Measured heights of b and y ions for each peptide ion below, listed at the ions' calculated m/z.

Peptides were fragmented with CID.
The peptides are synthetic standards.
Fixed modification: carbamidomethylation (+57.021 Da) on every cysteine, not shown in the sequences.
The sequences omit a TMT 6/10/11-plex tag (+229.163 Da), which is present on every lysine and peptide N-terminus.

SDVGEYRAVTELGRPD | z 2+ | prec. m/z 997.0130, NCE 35
432.229 ... 18 [b(2)+]
444.220 ... 2 [y(4)+]
531.298 ... 2 [b(3)+]
557.304 ... 18 [y(5)+]
588.319 ... 5 [b(4)+]
603.819 ... 2 [b(9)++]
638.836 ... 10 [y(11)++]
654.343 ... 15 [b(10)++]
686.347 ... 8 [y(6)+]
703.357 ... 5 [y(12)++]
717.362 ... 22 [b(5)+]
718.865 ... 8 [b(11)++]
731.868 ... 8 [y(13)++]
775.407 ... 8 [b(12)++]
781.402 ... 100 [y(14)++]
787.394 ... 8 [y(7)+]
803.917 ... 8 [b(13)++]
838.916 ... 10 [y(15)++]
880.425 ... 12 [b(6)+]
881.968 ... 52 [b(14)++]
886.463 ... 10 [y(8)+]
930.494 ... 65 [b(15)++]
957.500 ... 25 [y(9)+]
1036.526 ... 5 [b(7)+]
1206.632 ... 2 [b(9)+]
1276.664 ... 12 [y(11)+]
1307.679 ... 5 [b(10)+]
1405.707 ... 2 [y(12)+]
1436.722 ... 18 [b(11)+]
1561.797 ... 5 [y(14)+]

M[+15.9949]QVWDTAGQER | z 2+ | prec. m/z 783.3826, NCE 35
377.206 ... 4 [b(1)+]
489.242 ... 3 [y(4)+]
505.264 ... 7 [b(2)+]
531.254 ... 2 [y(9)++]
560.279 ... 6 [y(5)+]
604.333 ... 8 [b(3)+]
661.326 ... 100 [y(6)+]
776.353 ... 5 [y(7)+]
790.412 ... 3 [b(4)+]
905.439 ... 47 [b(5)+]
962.433 ... 14 [y(8)+]
1006.487 ... 6 [b(6)+]
1061.501 ... 9 [y(9)+]
1077.524 ... 3 [b(7)+]
1134.545 ... 2 [b(8)+]
1189.560 ... 12 [y(10)+]
1262.604 ... 2 [b(9)+]
1391.646 ... 6 [b(10)+]

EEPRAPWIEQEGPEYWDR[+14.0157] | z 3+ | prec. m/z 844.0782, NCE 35
359.213 ... 8 [b(1)+]
371.208 ... 5 [b(4)++]
406.727 ... 1 [b(5)++]
488.255 ... 31 [b(2)+]
490.241 ... 2 [y(3)+]
548.293 ... 4 [b(7)++]
604.835 ... 6 [b(8)++]
653.304 ... 11 [y(4)+]
669.356 ... 24 [b(9)++]
718.328 ... 1 [y(11)++]
733.385 ... 15 [b(10)++]
741.409 ... 3 [b(4)+]
782.347 ... 3 [y(5)+]
797.907 ... 37 [b(11)++]
811.368 ... 2 [y(12)++]
812.446 ... 9 [b(5)+]
826.418 ... 17 [b(12)++]
859.894 ... 1 [y(13)++]
874.944 ... 2 [b(13)++]
879.400 ... 7 [y(6)+]
936.421 ... 29 [y(7)+]
939.465 ... 28 [b(14)++]
973.463 ... 2 [y(15)++]
1020.997 ... 15 [b(15)++]
1021.990 ... 100 [y(16)++]
1065.464 ... 7 [y(8)+]
1086.511 ... 7 [y(17)++]
1095.578 ... 2 [b(7)+]
1114.036 ... 6 [b(16)++]
1171.550 ... 59 [b(17)++]
1193.522 ... 8 [y(9)+]
1208.662 ... 3 [b(8)+]
1322.565 ... 5 [y(10)+]
1337.705 ... 3 [b(9)+]
1435.649 ... 2 [y(11)+]
1594.806 ... 1 [b(11)+]
1718.781 ... 2 [y(13)+]
1789.818 ... 1 [y(14)+]

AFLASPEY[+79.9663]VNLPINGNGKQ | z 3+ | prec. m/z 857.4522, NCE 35
504.334 ... 5 [y(2)+]
561.356 ... 26 [y(3)+]
632.397 ... 37 [b(4)+]
642.367 ... 11 [y(10)++]
675.399 ... 16 [y(4)+]
691.901 ... 32 [y(11)++]
719.429 ... 79 [b(5)+]
732.420 ... 26 [y(5)+]
813.416 ... 100 [y(12)++]
816.482 ... 21 [b(6)+]
846.463 ... 37 [y(6)+]
945.524 ... 21 [b(7)+]
1056.600 ... 37 [y(8)+]
1188.554 ... 32 [b(8)+]
1212.640 ... 11 [b(18)++]
1287.622 ... 32 [b(9)+]
1401.665 ... 16 [b(10)+]
1514.749 ... 95 [b(11)+]